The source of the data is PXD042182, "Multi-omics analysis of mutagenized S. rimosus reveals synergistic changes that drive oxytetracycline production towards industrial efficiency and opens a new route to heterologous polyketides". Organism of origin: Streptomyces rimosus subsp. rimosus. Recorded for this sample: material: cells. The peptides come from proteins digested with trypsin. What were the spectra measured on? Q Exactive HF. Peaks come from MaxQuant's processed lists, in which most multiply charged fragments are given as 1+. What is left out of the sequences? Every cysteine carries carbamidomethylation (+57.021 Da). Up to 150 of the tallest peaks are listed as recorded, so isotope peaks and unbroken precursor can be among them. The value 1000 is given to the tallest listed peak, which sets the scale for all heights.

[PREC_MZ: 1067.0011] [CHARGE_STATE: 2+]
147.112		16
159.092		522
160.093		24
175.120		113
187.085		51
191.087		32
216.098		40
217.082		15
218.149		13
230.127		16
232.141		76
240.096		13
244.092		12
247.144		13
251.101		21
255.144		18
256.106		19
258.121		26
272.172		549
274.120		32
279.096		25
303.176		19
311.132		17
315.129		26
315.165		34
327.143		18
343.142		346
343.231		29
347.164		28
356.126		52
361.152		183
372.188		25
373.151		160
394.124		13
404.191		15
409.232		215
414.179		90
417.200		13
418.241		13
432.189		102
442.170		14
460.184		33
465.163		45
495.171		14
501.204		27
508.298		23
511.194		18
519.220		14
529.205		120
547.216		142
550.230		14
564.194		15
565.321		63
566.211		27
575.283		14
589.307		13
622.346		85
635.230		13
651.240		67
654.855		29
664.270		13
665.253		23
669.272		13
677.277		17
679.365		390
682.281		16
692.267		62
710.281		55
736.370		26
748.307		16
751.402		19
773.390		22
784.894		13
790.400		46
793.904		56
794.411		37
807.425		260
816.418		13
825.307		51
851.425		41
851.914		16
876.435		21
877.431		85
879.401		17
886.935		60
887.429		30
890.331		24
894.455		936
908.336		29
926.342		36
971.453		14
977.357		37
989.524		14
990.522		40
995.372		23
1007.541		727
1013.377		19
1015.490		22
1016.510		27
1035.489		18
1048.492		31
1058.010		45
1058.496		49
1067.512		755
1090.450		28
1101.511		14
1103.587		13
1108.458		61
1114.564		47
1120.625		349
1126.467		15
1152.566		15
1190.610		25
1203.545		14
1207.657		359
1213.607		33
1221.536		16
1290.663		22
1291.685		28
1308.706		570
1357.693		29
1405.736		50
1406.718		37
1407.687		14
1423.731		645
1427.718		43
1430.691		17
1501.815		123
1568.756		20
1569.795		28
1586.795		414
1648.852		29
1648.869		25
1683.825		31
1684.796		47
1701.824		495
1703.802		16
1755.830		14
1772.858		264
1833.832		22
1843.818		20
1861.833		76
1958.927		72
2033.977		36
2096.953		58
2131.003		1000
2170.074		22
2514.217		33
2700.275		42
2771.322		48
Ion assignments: Imm-W at 159.092, Imm-W iso1 at 160.093, y(1) at 175.120, internal SQ at 216.098, internal DT at 217.082, y(2)-NH3 at 255.144, internal SW-H2O at 256.106, y(2) at 272.172, internal SW at 274.120, internal DY at 279.096, b(3)-H2O at 343.142, b(3) at 361.152, internal WAD at 373.151, internal DYD at 394.124, a(4) at 404.191, y(3) at 409.232, b(4)-H2O at 414.179, internal DTSL at 417.200, b(4) at 432.189, internal SWAD at 460.184, internal ADYD at 465.163, internal DYDT at 495.171, y(4) at 508.298, a(5) at 519.220, b(5)-H2O at 529.205, b(5) at 547.216, y(5) at 565.321, y(6) at 622.346, y(13)²⁺ at 654.855, y(7) at 679.365, a(6) at 682.281, b(6)-H2O at 692.267, b(6) at 710.281, y(15)-H2O²⁺ at 784.894, y(8)-NH3 at 790.400, y(15)²⁺ at 793.904, y(15)²⁺ iso1 at 794.411, y(8) at 807.425, b(7) at 825.307, y(9)-NH3 at 877.431, y(17)²⁺ at 886.935, y(17)²⁺ iso1 at 887.429, y(9) at 894.455, b(8)-H2O at 908.336, y(10)-H2O at 989.524, y(10)-NH3 at 990.522, b(9)-H2O at 995.372, y(10) at 1007.541, parent-H2O²⁺ at 1058.010, parent-NH3²⁺ at 1058.496, b(10)-H2O at 1108.458, y(11) at 1120.625, b(10) at 1126.467, y(12) at 1207.657, b(11)-H2O at 1221.536, y(13)-NH3 at 1291.685, y(13) at 1308.706, y(14)-NH3 at 1406.718, y(14) at 1423.731, y(15) at 1586.795, y(16)-H2O at 1683.825, y(16)-NH3 at 1684.796, y(16) at 1701.824, y(17)-NH3 at 1755.830, y(17) at 1772.858, b(18)-H2O at 1843.818, b(18) at 1861.833, y(18) at 1958.927
Putative peptide: SSWADYDTSLLSQGGGVHPR
Reliability: firm, 99%
Formula: C92H137N27O32; Calculated mass: 2131.9923 Da; Error: -2.2 ppm; Matched intensity: 71%; Bonds covered: 18 of 19; Protein match: NAD-specific glutamate dehydrogenase (gdhB2, A0ABY3Z564); Residues: 1081-1100; Species: Streptomyces rimosus; Precursor neutral mass: 2131.988 Da